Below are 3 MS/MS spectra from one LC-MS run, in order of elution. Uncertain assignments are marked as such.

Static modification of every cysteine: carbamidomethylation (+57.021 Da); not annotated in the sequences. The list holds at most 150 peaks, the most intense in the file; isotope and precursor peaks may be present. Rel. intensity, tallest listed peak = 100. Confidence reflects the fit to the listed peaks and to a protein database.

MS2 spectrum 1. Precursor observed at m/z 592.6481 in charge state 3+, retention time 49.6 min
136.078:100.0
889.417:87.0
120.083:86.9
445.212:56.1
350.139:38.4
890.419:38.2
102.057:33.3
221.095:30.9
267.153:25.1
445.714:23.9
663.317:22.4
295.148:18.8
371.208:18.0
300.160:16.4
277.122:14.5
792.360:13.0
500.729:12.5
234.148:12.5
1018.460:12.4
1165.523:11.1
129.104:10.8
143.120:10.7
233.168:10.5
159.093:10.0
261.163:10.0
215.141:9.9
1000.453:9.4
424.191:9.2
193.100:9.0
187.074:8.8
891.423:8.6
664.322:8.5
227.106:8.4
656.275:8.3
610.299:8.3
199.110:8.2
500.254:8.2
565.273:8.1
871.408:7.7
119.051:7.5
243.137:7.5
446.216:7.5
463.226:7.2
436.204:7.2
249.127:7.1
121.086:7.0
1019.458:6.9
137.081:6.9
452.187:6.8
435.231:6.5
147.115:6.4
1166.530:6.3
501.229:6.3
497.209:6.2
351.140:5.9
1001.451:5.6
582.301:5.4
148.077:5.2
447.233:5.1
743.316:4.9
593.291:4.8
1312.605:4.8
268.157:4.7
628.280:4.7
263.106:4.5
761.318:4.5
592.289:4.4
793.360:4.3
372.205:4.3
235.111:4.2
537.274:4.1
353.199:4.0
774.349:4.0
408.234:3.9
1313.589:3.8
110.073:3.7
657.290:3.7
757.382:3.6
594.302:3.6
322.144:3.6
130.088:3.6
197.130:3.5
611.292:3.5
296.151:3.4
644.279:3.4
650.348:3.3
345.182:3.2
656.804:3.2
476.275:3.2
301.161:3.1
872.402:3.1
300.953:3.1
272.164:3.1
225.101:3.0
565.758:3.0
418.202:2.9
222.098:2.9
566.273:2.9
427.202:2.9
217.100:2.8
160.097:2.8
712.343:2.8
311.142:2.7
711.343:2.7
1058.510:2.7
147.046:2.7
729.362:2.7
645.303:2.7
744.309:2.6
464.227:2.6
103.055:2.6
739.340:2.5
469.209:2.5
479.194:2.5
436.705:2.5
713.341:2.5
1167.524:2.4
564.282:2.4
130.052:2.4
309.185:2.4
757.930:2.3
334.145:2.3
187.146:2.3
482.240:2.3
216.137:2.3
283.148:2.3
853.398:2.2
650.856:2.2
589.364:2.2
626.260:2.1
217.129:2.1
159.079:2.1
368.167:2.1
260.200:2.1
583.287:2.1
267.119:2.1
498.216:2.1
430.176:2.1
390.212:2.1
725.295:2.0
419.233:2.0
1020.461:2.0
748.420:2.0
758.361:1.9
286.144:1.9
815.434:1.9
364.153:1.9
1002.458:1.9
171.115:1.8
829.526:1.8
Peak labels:
| m/z | ion |
|---|---|
| 102.057 | imm E |
| 120.083 | imm F |
| 121.086 | imm F isotope |
| 129.104 | y1-H2O |
| 130.088 | y1-NH3 |
| 147.115 | y1 |
| 216.137 | y2-H2O |
| 234.148 | y2 |
| 235.111 | a2 |
| 263.106 | b2 |
| 345.182 | y3-H2O |
| 364.153 | b3 |
| 476.275 | y4 |
| 589.364 | y5 |
| 650.348 | y12 2+ |
| 748.420 | y14-H2O 2+ |
| 815.434 | b7-H2O |
| 1058.510 | b10 |
Top candidate: FDTILKDN(-17.03)GAEIIESK
Conf.: less likely

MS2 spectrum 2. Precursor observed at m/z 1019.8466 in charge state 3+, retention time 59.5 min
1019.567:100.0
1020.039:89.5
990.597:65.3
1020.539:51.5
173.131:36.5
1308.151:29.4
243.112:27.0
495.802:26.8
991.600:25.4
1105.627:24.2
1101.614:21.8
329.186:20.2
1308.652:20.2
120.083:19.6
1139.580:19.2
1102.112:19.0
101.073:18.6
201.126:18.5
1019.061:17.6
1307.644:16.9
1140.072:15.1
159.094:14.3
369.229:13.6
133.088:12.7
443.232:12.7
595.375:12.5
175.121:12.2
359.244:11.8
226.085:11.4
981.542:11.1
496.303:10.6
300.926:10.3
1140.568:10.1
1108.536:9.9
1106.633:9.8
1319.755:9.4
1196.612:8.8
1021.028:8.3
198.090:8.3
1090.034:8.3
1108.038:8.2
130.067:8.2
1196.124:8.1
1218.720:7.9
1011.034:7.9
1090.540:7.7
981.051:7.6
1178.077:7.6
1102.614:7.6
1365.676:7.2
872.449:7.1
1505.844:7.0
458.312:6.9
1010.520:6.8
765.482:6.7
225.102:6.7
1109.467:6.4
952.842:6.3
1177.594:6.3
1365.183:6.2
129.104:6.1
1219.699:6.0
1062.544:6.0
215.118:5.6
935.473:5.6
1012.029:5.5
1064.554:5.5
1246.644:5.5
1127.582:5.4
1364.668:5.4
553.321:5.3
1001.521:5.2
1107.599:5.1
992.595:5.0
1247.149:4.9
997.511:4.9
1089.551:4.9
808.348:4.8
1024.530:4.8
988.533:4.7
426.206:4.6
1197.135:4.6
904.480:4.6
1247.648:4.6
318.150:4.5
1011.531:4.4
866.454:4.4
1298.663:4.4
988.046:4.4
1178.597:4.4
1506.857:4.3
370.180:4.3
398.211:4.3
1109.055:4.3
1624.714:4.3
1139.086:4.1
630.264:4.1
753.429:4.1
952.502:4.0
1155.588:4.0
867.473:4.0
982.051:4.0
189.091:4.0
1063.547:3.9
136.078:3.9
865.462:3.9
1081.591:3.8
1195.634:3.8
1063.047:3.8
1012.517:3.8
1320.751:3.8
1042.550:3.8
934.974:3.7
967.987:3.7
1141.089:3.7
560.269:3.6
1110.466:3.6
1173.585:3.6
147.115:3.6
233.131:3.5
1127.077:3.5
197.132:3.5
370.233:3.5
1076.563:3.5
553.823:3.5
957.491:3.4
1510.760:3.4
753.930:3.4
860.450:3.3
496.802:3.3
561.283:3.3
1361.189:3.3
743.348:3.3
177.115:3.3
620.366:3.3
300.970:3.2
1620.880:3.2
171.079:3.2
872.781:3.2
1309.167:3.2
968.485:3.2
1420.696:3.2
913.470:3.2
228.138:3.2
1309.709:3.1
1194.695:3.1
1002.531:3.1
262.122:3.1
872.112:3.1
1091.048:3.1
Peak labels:
| m/z | ion |
|---|---|
| 101.073 | imm Q |
| 136.078 | imm Y |
| 159.094 | imm W |
| 173.131 | a2 |
| 175.121 | y1 |
| 201.126 | b2 |
| 215.118 | int. QN-CO |
| 228.138 | int. VQ |
| 243.112 | int. QN |
| 329.186 | b3 |
| 359.244 | y3 |
| 426.206 | b4-NH3 |
| 443.232 | b4 |
| 458.312 | y4 |
| 495.802 | y9 2+ |
| 496.303 | y9 2+ isotope |
| 496.802 | y9 2+ 2nd isotope |
| 553.321 | y10 2+ |
| 553.823 | y10 2+ isotope |
| 595.375 | y5 |
| 753.429 | y13 2+ |
| 753.930 | y13 2+ isotope |
| 765.482 | y7 |
| 990.597 | y9 |
| 991.600 | y9 isotope |
| 992.595 | y9 2nd isotope |
| 1062.544 | y18 2+ |
| 1063.047 | y18 2+ isotope |
| 1063.547 | y18 2+ 2nd isotope |
| 1105.627 | y10 |
| 1106.633 | y10 isotope |
| 1127.077 | y19 2+ |
| 1127.582 | y19 2+ isotope |
| 1177.594 | y20 2+ |
| 1218.720 | y11 |
| 1307.644 | y22 2+ |
| 1308.151 | y22 2+ isotope |
| 1308.652 | y22 2+ 2nd isotope |
| 1319.755 | y12 |
| 1320.751 | y12 isotope |
| 1364.668 | y23 2+ |
| 1505.844 | y13 |
| 1506.857 | y13 isotope |
| 1620.880 | y14 |
Top candidate: TVQNPYTETTDWDWTIDPQGLHVALR selected as M+1
Conf.: almost certain
PTMs: none; Formula: C137H202N36O44; Monoisotopic mass: 3055.4676 Da; Cleavages seen: 17 of 25

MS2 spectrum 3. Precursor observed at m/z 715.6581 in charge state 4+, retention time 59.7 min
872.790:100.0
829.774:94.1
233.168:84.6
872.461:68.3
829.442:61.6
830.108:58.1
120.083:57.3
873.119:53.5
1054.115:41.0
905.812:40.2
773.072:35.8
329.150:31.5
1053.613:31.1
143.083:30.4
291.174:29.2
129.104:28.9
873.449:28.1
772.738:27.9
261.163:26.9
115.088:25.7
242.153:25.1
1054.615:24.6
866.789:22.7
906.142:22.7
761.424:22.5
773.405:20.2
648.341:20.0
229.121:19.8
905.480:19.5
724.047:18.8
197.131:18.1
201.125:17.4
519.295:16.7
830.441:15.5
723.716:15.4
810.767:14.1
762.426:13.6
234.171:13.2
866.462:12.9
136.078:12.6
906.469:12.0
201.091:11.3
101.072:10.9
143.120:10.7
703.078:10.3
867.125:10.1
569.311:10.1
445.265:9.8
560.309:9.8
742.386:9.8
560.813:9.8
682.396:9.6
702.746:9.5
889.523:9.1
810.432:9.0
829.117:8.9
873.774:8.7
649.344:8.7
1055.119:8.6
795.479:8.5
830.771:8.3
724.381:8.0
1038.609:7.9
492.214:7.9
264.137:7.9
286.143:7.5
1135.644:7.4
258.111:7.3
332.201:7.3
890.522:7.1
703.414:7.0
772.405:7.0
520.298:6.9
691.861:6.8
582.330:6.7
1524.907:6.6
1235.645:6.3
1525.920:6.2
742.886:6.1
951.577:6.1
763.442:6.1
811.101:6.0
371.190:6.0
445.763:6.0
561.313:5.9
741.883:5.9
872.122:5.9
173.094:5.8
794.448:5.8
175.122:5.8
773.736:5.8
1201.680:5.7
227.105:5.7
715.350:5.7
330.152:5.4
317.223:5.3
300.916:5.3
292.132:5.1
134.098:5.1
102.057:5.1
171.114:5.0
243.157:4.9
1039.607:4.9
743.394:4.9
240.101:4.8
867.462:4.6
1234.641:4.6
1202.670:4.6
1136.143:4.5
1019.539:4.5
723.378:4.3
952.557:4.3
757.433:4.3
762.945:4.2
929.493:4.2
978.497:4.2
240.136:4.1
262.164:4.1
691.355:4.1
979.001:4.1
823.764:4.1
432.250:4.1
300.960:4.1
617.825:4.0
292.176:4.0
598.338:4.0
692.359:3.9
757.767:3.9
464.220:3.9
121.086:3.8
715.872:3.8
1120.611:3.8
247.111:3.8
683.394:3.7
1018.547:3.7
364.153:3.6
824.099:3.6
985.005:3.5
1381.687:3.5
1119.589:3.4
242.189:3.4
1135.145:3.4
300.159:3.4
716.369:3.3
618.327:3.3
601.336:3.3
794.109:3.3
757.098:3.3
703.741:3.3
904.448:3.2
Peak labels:
| m/z | ion |
|---|---|
| 101.072 | imm Q |
| 102.057 | imm E |
| 120.083 | imm F |
| 121.086 | imm F isotope |
| 129.104 | y1-H2O |
| 136.078 | imm Y |
| 233.168 | a2 |
| 234.171 | a2 isotope |
| 261.163 | b2 |
| 262.164 | b2 isotope |
| 286.143 | int. DLG |
| 317.223 | y3 |
| 329.150 | int. AEQ |
| 330.152 | int. AEQ isotope |
| 332.201 | b3 |
| 432.250 | y4 |
| 492.214 | int. AEQY |
| 569.311 | y5 |
| 582.330 | int. PEINK |
| 601.336 | y11 2+ |
| 682.396 | y6 |
| 683.394 | y6 isotope |
| 702.746 | y19 3+ |
| 703.078 | y19 3+ isotope |
| 703.414 | y19 3+ 2nd isotope |
| 757.098 | y20 3+ |
| 757.433 | y20 3+ isotope |
| 757.767 | y20 3+ 2nd isotope |
| 762.945 | y14 2+ |
| 763.442 | y14 2+ isotope |
| 795.479 | y7 |
| 951.577 | y9 |
| 1038.609 | y10 |
| 1039.607 | y10 isotope |
| 1053.613 | y19 2+ |
| 1054.115 | y19 2+ isotope |
| 1054.615 | y19 2+ 2nd isotope |
| 1055.119 | y19 2+ 3rd isotope |
| 1135.145 | y20 2+ |
| 1135.644 | y20 2+ isotope |
| 1136.143 | y20 2+ 2nd isotope |
| 1201.680 | y11 |
| 1524.907 | y14 |
| 1525.920 | y14 isotope |
Top candidate: FIAEQYPEINKPLLYSGVILHDLGK selected as M+2
Conf.: almost certain
PTMs: none; Formula: C135H209N31O37; Monoisotopic mass: 2856.5426 Da; Cleavages seen: 13 of 24

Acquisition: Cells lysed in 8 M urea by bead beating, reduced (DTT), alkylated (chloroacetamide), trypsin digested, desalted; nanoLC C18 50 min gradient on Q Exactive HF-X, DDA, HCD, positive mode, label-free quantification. Sample details: material: bacterial cells; medium: meat simulation medium; time: exponential growth phase. Protease for the digest: trypsin. Fragment spectra were generated by HCD and measured on Q Exactive HF-X.